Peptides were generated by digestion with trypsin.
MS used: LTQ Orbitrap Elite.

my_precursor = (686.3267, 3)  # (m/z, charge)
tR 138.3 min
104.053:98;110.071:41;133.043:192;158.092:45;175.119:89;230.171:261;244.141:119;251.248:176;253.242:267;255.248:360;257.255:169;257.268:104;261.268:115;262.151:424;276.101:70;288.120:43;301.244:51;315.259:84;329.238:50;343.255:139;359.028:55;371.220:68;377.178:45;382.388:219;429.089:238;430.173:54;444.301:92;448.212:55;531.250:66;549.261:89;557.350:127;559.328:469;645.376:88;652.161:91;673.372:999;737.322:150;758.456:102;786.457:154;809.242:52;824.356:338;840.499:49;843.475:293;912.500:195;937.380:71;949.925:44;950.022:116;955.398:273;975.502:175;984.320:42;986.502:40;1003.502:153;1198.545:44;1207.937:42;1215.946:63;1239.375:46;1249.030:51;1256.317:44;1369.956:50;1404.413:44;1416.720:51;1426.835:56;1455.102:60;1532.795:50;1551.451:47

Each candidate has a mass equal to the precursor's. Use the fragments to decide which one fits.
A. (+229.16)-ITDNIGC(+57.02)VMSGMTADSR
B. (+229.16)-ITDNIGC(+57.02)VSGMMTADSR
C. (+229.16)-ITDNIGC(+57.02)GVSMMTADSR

Answer: A

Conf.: 99%
Matched peaks:
  175.119 y1 +R
  262.151 y2 +S
  377.178 y3 +D
  448.212 y4 +A
  549.261 y5 +T
  737.322 y7 +GM
  824.356 y8 +S
  955.398 y9 +M
  343.255 b1 +(+229.16)-I
  444.301 b2 +T
  559.328 b3 +D
  673.372 b4 +N
  786.457 b5 +I
  843.475 b6 +G
  1003.502 b7 +C(+57.02)
  158.092 y1-NH3
  244.141 y2-H2O
  531.250 y5-H2O
  937.380 y9-H2O
  315.259 a1
  645.376 a4
  758.456 a5
  276.101 int. MSG
  288.120 int. TAD
  104.053 M immonium
  133.043 C(cam) immonium
  230.171 whole tag